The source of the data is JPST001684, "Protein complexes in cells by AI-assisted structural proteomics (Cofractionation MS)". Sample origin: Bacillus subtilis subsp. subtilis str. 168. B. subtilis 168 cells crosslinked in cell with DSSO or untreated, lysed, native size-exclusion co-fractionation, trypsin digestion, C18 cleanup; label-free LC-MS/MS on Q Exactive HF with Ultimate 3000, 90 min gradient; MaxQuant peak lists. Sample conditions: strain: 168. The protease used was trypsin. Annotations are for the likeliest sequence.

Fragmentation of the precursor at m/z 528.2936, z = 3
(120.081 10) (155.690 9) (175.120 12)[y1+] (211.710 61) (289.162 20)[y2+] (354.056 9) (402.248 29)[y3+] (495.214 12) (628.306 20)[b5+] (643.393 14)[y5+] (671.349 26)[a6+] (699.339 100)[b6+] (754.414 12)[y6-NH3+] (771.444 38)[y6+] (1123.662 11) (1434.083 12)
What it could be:
#1 DRLENAIQQLINR (firm, 99%)
Modifications: none | Mass error: +0.2 ppm | Matched intensity: 68% | Protein match: Surfactin synthase subunit 2 (srfAB, Q04747) | Position in protein: 1095-1107 | Species: Bacillus subtilis | Observed mass: 1581.859 Da